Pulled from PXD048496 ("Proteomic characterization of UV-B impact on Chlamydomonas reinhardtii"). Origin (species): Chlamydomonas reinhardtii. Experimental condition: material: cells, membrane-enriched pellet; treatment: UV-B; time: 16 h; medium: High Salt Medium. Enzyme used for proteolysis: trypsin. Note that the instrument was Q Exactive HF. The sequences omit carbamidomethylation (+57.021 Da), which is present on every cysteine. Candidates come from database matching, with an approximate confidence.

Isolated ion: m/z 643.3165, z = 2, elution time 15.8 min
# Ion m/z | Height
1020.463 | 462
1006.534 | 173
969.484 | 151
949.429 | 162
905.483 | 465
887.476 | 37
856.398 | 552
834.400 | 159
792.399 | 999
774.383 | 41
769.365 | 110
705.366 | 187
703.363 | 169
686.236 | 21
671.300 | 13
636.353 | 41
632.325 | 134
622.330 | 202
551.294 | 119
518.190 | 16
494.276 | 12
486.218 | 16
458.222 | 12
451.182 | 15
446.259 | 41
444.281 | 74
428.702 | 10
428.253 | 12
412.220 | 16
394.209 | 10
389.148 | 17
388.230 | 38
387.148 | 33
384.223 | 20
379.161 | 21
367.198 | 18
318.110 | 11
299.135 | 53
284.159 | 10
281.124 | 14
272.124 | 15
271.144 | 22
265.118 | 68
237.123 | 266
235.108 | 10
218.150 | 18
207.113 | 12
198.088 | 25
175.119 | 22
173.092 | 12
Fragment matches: y1 (175.12), y4 (388.23), y5 (551.29), y6 (622.33), y7 (769.37), y8 (856.40), y8^2 (428.70), y9 (969.48), y7-64 (705.37), y8-64 (792.40), y9-64 (905.48), y10-64 (1006.53), b3-18 (198.09), b4-18 (299.14), b5-18 (412.22)
Peptide call: GSATLSM(ox)AYAAAR, probability 99%
Formula: C53H88N16O19S; Cleavages seen: 7 of 12; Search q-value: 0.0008; Neutral mass: 1284.618 Da
Further peaks fit a co-eluting peptide: TYADMAGEEVAK (2+, m/z 642.79): y2 (218.15), b2 (265.12), y4 (446.26), b4 (451.18), y6 (632.33), y7 (703.36), y8 (834.40), y9 (949.43), y10 (1020.46)